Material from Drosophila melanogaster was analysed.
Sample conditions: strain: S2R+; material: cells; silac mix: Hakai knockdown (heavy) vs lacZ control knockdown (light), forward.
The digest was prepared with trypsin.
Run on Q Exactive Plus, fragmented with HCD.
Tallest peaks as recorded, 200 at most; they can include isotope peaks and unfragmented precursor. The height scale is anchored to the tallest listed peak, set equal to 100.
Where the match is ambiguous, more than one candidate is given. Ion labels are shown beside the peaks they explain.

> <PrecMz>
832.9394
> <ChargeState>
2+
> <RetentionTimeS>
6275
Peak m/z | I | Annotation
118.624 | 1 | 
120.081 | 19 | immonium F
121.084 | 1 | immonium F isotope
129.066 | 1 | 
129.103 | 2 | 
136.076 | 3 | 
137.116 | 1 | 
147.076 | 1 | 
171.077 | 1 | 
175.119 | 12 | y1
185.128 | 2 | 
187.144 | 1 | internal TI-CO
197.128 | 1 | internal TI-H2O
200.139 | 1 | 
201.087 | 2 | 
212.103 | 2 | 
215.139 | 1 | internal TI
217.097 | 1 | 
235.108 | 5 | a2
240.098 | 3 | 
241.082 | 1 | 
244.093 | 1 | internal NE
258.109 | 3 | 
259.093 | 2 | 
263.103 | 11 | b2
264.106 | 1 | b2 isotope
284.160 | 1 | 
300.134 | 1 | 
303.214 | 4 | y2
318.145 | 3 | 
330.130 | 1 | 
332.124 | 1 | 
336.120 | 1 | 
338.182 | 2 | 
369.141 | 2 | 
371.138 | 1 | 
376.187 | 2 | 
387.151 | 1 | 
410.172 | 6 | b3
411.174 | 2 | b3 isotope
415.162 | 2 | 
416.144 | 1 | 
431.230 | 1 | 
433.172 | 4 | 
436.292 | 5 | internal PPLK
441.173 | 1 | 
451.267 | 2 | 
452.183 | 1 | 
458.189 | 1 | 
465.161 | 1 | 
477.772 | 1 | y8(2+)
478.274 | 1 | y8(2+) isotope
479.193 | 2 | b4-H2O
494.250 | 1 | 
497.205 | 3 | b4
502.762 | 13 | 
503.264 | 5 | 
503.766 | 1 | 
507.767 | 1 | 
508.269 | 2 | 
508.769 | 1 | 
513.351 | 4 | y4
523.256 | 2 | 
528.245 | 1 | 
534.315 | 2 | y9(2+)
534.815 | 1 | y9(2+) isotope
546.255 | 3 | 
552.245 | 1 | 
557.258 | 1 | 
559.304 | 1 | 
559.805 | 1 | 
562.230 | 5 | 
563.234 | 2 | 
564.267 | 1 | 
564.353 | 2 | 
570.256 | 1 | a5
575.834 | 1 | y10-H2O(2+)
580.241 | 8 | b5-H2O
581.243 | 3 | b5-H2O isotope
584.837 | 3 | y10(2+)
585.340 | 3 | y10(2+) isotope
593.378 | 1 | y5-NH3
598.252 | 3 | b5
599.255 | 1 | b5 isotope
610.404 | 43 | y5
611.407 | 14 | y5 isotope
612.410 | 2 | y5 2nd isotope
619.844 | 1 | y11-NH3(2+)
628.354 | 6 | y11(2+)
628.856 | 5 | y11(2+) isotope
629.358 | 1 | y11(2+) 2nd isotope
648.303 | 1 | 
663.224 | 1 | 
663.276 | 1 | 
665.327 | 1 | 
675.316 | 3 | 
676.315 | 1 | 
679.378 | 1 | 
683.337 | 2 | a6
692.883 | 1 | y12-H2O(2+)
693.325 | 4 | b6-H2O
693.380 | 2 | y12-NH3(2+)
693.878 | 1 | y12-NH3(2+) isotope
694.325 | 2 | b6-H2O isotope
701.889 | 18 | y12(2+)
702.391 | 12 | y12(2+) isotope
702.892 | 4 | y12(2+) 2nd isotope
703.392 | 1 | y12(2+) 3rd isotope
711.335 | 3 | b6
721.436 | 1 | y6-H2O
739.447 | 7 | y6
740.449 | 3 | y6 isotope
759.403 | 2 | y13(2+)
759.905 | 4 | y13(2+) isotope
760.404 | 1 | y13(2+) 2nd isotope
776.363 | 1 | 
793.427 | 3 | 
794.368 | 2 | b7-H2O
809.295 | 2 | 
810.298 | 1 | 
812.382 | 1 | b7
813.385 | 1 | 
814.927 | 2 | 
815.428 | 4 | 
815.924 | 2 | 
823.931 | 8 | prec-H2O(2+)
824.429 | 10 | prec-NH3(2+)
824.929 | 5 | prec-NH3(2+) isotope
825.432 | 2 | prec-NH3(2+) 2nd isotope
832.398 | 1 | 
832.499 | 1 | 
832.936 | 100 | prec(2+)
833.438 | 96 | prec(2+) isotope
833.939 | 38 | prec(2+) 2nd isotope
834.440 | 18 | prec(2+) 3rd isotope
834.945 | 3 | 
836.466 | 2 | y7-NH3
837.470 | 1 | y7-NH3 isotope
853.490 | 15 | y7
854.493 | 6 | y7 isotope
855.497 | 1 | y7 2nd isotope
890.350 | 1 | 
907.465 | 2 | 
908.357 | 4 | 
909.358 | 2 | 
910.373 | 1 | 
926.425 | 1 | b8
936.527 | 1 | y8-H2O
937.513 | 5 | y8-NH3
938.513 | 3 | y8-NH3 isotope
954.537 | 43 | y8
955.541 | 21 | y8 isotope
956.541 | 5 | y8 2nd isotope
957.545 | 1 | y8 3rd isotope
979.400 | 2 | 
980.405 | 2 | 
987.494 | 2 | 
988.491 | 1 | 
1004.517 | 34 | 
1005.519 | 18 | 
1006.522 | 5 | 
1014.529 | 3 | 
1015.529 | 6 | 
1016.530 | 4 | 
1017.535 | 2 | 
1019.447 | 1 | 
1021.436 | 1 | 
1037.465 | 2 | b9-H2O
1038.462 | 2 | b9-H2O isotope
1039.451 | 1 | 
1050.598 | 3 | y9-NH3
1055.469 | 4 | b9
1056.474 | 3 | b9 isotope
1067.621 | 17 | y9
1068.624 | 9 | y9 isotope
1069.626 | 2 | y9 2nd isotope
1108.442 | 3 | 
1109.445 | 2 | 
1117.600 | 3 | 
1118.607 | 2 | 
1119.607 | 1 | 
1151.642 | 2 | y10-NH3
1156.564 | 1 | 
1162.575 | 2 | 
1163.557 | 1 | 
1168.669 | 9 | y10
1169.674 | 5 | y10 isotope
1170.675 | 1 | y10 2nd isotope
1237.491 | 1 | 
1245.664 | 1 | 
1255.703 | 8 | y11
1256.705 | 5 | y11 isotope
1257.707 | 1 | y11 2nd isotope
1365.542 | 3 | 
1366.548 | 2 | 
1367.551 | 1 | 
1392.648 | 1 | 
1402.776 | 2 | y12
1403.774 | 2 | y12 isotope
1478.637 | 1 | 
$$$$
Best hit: FDFSTITNEPPLKR
Match probability: 99%
Modified residues: none; Formula: C76H117N19O23; Monoisotopic mass: 1663.8570 Da; Mass error: +4.4 ppm; Explained intensity: 74%; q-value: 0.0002; From protein: Inositol-3-phosphate synthase (Inos, O97477); Location: 514-527; Taxon: Drosophila melanogaster; Residues whose order the peaks leave open: P11-L12